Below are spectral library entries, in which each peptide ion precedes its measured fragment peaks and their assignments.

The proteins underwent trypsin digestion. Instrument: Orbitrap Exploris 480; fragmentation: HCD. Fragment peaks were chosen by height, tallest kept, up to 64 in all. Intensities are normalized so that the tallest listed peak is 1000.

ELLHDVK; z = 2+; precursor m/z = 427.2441
[101.071,37]
[101.107,35] (imm K)
[102.055,134] (a1)
[110.071,323] (imm H)
[120.081,34]
[129.067,36]
[129.102,543] (y1-H2O)
[129.114,41]
[130.086,207] (y1-NH3)
[136.076,69]
[141.067,31]
[143.118,31]
[147.113,538] (y1)
[159.114,31]
[175.118,36]
[183.149,31]
[187.109,47]
[197.129,206]
[199.181,40]
[200.103,40]
[209.104,212]
[215.139,690] (a2)
[225.125,77] (b2-H2O)
[228.136,28]
[228.171,95] (y2-H2O)
[243.133,210] (b2)
[246.182,904] (y2)
[249.637,105] (y4²⁺)
[251.150,101] (int(LH))
[253.093,428] (int(HD))
[257.125,34]
[267.110,31]
[306.181,160] (y5²⁺)
[311.172,29]
[322.189,107]
[324.169,32]
[328.161,71]
[334.155,29]
[339.167,43]
[352.160,125] (int(HDV))
[361.208,326] (y3)
[362.720,106] (y6²⁺)
[366.177,342] (int(LHD))
[370.174,30]
[382.209,33]
[409.229,39]
[418.238,806] (precursor-H2O²⁺)
[437.254,32]
[447.274,143]
[465.246,131] (int(LHDV))
[475.266,187] (b4-H2O)
[479.260,51] (int(LLHD))
[480.257,67] (y4-H2O)
[493.274,34] (b4)
[498.268,578] (y4)
[535.288,46]
[562.299,31]
[590.294,1000] (b5-H2O)
[608.306,287] (b5)
[611.352,629] (y5)
[661.372,78]
[689.370,115] (b6-H2O)
[707.378,81] (b6)
[724.438,97] (y6)
Certainty: 99%

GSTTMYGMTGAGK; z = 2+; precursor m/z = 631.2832
[110.072,44]
[127.051,54] (b2-H2O)
[129.103,1000] (y1-H2O)
[130.087,79] (y1-NH3)
[147.113,197] (y1)
[172.072,66]
[226.119,256]
[243.144,47]
[244.128,112]
[245.136,46]
[261.157,403]
[265.131,54]
[282.158,51]
[283.140,109]
[300.169,47]
[329.148,50] (b4-H2O)
[332.196,45] (y4)
[345.189,45]
[374.242,95]
[394.177,44]
[411.199,59]
[412.194,61]
[429.212,90]
[430.208,90]
[433.246,57] (y5)
[457.270,43]
[487.325,91]
[536.817,55]
[544.828,82]
[545.328,304]
[576.320,43]
[587.315,42]
[602.346,63]
[613.344,160]
[616.367,51]
[617.374,103]
[618.362,50]
[621.303,194] (y7)
[621.855,125]
[622.348,291]
[644.349,43]
[718.384,66]
[730.454,92]
[773.391,62]
[784.367,310] (y8)
[809.429,83]
[830.505,105]
[831.499,284]
[832.507,337]
[869.466,51]
[886.473,67]
[887.479,103]
[915.410,139] (y9)
[942.544,51]
[943.538,90]
[959.551,54]
[960.548,187]
[961.550,408]
[982.545,43]
[983.541,48]
[1000.557,114]
[1001.574,105]
[1016.467,63] (y10)
[1089.650,89]
Certainty: 98%

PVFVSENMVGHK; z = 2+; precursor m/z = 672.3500
[100.161,25]
[110.072,46] (imm H)
[120.082,89] (imm F)
[127.512,32]
[129.103,346] (y1-H2O)
[147.114,47] (y1)
[169.135,1000] (a2)
[195.089,38] (int(GH))
[197.130,749] (b2)
[201.125,60]
[204.136,40]
[219.151,143] (int(VF-CO))
[247.146,88] (int(VF))
[266.163,36] (y2-H2O)
[275.173,38]
[284.173,79] (y2)
[306.157,21]
[323.186,21] (y3-H2O)
[341.195,199] (y3)
[344.199,475] (b3)
[376.224,36]
[415.273,89] (a4)
[440.266,82] (y4)
[443.271,73] (b4)
[467.259,30]
[485.275,66]
[500.751,28] (y9²⁺)
[504.278,32]
[558.328,144]
[571.307,57] (y5)
[574.286,104] (y10²⁺)
[598.355,23]
[614.867,47]
[623.820,34] (y11²⁺)
[633.328,67]
[663.355,33]
[663.866,58]
[685.347,109] (y6)
[708.312,21]
[727.330,22]
[746.410,126]
[747.404,24]
[755.318,40]
[773.355,33]
[814.391,111] (y7)
[854.386,21]
[859.495,151]
[872.393,24]
[883.409,68] (y8-H2O)
[901.426,740] (y8)
[969.543,25]
[970.532,85]
[973.459,22]
[982.487,39] (y9-H2O)
[983.464,25] (y9-NH3)
[987.555,164]
[1000.495,469] (y9)
[1002.468,38]
[1019.463,34]
[1115.649,29]
[1129.556,77] (y10-H2O)
[1130.544,77] (y10-NH3)
[1147.563,937] (y10)
[1246.632,135] (y11)
Certainty: 99%

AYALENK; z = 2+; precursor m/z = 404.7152
[101.072,44]
[101.108,27] (imm K)
[110.072,170]
[120.081,135]
[129.103,340] (y1-H2O)
[130.087,44] (y1-NH3)
[136.076,839] (imm Y)
[147.114,105] (y1)
[157.135,85] (int(AL-CO))
[159.078,37]
[160.592,28]
[175.120,112]
[185.130,82] (int(AL))
[187.146,38]
[207.114,1000] (a2)
[226.088,32]
[226.119,44]
[235.110,288] (b2)
[244.132,70] (y2-NH3)
[261.157,277] (y2)
[264.170,29]
[303.216,43]
[306.148,46] (b3)
[311.202,48]
[342.190,48]
[355.165,37]
[365.219,59]
[372.191,126] (y3-H2O)
[385.231,77]
[390.200,150] (y3)
[413.230,151]
[414.220,43]
[416.303,35]
[422.726,35]
[435.770,29]
[447.264,35]
[456.270,85]
[462.271,98]
[473.322,52]
[474.324,78]
[481.253,39]
[484.266,104]
[490.771,47]
[503.283,185] (y4)
[513.814,38]
[574.323,808] (y5)
[621.395,70]
[632.375,129]
[638.345,54]
[642.414,68]
[729.428,132]
[737.393,135] (y6)
Certainty: 99%